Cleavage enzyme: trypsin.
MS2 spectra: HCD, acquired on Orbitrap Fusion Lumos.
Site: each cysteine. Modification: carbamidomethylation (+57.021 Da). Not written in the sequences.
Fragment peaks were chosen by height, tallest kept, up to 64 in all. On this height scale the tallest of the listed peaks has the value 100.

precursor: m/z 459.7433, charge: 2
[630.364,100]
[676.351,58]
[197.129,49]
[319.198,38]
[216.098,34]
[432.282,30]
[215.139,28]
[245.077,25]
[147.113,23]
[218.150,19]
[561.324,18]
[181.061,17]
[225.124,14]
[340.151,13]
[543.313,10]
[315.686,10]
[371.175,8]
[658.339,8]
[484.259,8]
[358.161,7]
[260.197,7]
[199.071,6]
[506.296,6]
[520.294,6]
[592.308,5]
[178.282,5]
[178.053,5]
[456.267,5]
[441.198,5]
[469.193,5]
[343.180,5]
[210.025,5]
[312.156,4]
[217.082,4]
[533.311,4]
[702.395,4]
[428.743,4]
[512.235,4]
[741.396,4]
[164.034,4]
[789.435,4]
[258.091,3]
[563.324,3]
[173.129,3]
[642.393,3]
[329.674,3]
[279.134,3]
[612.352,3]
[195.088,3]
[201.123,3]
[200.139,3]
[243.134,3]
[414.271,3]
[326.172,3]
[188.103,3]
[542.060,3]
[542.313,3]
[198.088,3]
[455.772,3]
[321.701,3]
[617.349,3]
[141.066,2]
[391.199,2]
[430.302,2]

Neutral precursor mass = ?
917.472 Da, where the mass equals 2 times (m/z − 1.00728).

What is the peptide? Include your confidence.
ELDEITAK
Chance of being right: 99%

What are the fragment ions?
676.351: y6+, 319.198: y3+, 432.282: y4+, 215.139: a2+, 245.077: int(DE), 147.113: y1+, 218.150: y2+, 561.324: y5+, 225.124: b2-H2O+, 340.151: b3-H2O+, 543.313: y5-H2O+, 658.339: y6-H2O+, 358.161: b3+, 469.193: b4-H2O+, 217.082: int(DE-CO), 789.435: y7+, 329.674: y6-H2O++, 201.123: y2-NH3+, 200.139: y2-H2O+, 243.134: b2+, 414.271: y4-H2O+